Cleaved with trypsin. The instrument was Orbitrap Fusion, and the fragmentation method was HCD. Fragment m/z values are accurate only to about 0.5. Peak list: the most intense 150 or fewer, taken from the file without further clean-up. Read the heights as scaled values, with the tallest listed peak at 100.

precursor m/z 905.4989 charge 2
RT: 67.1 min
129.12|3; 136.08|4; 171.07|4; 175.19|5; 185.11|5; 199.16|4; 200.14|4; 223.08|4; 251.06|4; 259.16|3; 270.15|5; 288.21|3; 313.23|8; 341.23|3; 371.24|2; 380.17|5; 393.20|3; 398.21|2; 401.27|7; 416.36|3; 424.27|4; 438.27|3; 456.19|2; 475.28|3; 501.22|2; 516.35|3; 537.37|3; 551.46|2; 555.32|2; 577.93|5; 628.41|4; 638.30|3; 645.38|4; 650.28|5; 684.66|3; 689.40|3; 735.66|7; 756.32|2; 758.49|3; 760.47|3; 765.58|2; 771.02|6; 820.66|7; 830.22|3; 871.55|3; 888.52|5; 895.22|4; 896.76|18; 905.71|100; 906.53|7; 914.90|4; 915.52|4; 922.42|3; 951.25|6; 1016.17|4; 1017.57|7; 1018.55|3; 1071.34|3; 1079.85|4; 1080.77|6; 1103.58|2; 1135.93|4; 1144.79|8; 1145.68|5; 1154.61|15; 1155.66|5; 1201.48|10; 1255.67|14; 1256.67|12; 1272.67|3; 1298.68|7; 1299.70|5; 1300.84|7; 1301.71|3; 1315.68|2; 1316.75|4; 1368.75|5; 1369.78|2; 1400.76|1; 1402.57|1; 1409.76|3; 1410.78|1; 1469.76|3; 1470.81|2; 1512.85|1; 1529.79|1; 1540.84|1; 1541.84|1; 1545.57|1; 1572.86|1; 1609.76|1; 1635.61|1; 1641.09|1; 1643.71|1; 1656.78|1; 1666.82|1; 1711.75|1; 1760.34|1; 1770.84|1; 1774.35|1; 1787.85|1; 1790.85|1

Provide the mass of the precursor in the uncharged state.
The m/z less the proton mass (1.00728), all multiplied by 2, is 1808.983 Da.

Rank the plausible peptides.
VAVATLTHEQMIDLLR 99%

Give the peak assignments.
p-H2O²⁺ = 896.76, y9 = 1154.61, y10 = 1255.67, y10+i = 1256.67, a4 = 313.23, y3 = 401.27, y14²⁺ = 820.66, y8 = 1017.57, y12²⁺ = 735.66, y13²⁺ = 771.02, y9+i = 1155.66, y9²⁺ = 577.93, b3 = 270.15, y7 = 888.52, y11 = 1368.75, y1 = 175.19, b5-H2O = 424.27, b2 = 171.07, y4 = 516.35, y7-NH3 = 871.55, b9 = 922.42, b13 = 1409.76, y2 = 288.21, y12 = 1469.76, b4 = 341.23, b6-H2O = 537.37, y6 = 760.47, y8+i = 1018.55, y11+i = 1369.78, b6 = 555.32, y12+i = 1470.81, b13+i = 1410.78, y13 = 1540.84

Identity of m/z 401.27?
m/z 401.27 corresponds to y3, i.e. the last 3 residues (LLR), charge 1+.

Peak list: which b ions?
b2, b3, b4, b6, b9 and b13.

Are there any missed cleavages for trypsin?
The peptide contains none.